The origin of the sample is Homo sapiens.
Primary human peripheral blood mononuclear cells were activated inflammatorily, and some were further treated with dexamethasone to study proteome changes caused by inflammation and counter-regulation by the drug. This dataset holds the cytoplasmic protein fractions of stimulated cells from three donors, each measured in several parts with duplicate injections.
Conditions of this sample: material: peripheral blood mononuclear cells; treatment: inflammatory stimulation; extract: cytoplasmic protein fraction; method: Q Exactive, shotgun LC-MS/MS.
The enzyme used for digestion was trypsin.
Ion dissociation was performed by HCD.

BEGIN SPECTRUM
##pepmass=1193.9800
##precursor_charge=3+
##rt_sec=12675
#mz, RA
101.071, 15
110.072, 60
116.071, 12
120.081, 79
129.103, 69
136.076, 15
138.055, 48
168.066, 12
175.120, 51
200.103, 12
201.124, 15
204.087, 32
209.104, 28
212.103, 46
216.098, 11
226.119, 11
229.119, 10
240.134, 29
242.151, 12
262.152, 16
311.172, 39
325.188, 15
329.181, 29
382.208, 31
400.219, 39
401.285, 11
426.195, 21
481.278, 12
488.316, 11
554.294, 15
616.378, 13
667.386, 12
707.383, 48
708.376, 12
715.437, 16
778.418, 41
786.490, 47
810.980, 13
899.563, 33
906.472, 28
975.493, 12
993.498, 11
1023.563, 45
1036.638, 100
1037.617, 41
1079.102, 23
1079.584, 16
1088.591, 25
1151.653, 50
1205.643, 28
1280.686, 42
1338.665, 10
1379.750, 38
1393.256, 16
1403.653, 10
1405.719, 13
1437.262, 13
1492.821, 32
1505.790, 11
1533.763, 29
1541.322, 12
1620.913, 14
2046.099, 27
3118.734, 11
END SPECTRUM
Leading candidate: GSLAAVAHAQSLVEAQ(deam)PNVDKLVEDHLAVQSLIR - good, 90%; GSLAAVAHAQSLVEAQPNVDKLVEDHLAVQSLIR with an M+1 precursor - speculative, 10%
The extra dalton could be deamidation or an isotope peak.
Chemical formula: C156H259N45O51; Share of listed intensity explained: 74%; Bonds covered: 24 of 33
Peak assignments, assuming the first: 101.071 [imm. Q] | 110.072 [imm. H] | 175.120 [y1+] | 200.103 [internal AQ] | 201.124 [internal SL] | 209.104 [internal AH] | 212.103 [internal PN] | 216.098 [internal QS] | 229.119 [internal VE] | 240.134 [b3-H2O+] | 242.151 [internal AAV] | 311.172 [b4-H2O+] | 329.181 [b4+] | 382.208 [b5-H2O+] | 400.219 [b5+] | 401.285 [y3+] | 426.195 [internal PNVD] | 481.278 [b6-H2O+] | 488.316 [y4+] | 616.378 [y5+] | 707.383 [b8+] | 715.437 [y6+] | 778.418 [b9+] | 786.490 [y7+] | 810.980 [y14++] | 899.563 [y8+] | 906.472 [b10+] | 975.493 [b11-H2O+] | 993.498 [b11+] | 1023.563 [y18++] | 1036.638 [y9+] | 1079.102 [y19-H2O++] | 1079.584 [y19-NH3++] | 1088.591 [b12-H2O+] | 1151.653 [y10+] | 1205.643 [b13+] | 1280.686 [y11+] | 1379.750 [y12+] | 1393.256 [y25-NH3++] | 1405.719 [b15+] | 1437.262 [y26++] | 1492.821 [y13+] | 1505.790 [y27++] | 1541.322 [y28++] | 1620.913 [y14+] | 2046.099 [y18+]